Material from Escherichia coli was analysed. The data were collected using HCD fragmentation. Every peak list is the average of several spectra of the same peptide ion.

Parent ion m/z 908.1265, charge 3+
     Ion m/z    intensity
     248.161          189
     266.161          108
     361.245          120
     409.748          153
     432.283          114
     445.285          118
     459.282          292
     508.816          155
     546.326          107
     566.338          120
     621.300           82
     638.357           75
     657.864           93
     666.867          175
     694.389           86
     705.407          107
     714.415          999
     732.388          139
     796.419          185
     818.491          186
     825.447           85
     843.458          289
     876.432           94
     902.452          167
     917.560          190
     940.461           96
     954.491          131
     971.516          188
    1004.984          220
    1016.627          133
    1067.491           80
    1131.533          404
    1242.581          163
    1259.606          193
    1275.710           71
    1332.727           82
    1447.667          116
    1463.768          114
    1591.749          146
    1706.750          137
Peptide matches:
1) HKDKPVIVVDGSGMQC(+57.02)QEPANALTK [99%]
Molecular formula: C115H192N34O38S2
Share of listed intensity explained: 86%
What each peak is:
248.16  y2
361.25  y3
432.28  y4
546.33  y5
714.42  y7
843.46  y8
971.52  y9
1259.61  y11
1447.67  y13
1706.75  y16
266.16  b2
705.41  b6
818.49  b7
409.75  b7^2
917.56  b8
459.28  b8^2
1016.63  b9
508.82  b9^2
1275.71  b12
638.36  b12^2
1332.73  b13
666.87  b13^2
1463.77  b14
732.39  b14^2
796.42  b15^2
876.43  b16^2
940.46  b17^2
1004.98  b18^2
825.45  y8-H2O
954.49  y9-NH3
1242.58  y11-NH3
621.30  y11-H2O^2
657.86  b13-H2O^2
902.45  precursor-NH3^3